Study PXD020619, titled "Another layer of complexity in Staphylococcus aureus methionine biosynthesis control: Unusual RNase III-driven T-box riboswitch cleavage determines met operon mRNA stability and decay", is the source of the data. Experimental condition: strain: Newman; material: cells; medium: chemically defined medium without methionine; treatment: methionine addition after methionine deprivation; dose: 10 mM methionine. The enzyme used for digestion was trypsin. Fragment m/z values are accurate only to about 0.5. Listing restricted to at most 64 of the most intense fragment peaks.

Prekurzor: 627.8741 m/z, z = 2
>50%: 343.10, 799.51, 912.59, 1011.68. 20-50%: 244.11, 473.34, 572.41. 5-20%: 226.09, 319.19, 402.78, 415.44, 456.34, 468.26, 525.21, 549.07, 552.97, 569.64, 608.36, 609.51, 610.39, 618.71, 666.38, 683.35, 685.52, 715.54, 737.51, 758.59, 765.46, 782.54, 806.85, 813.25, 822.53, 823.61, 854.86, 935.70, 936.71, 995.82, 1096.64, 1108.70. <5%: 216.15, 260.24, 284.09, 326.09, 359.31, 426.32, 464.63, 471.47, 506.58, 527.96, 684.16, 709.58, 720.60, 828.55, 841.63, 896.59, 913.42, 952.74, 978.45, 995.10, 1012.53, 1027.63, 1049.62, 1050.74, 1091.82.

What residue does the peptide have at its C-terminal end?
K = lysine.

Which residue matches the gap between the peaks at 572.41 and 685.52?
The interval measures 113.11 and matches leucine or isoleucine (L/I), residue mass 113.08.

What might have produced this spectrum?
NEVLNIVNVLK
Conf.: 99%

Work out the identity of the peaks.
a2 at 216.15; b2-H2O at 226.09; b2 at 244.11; y2 at 260.24; b3-NH3 at 326.09; b3 at 343.10; y3 at 359.31; b4 or y4-NH3 at 456.34; y4 at 473.34; y5 at 572.41; precursor-H2O 2+ at 618.71; b6-NH3 at 666.38; b6 at 683.35; b6 iso1 at 684.16; y6 at 685.52; b7-NH3 at 765.46; b7 or y7-NH3 at 782.54; y7 at 799.51; b8 at 896.59; y8 at 912.59; y8 iso1 at 913.42; y9 at 1011.68; y9 iso1 at 1012.53; b10 at 1108.70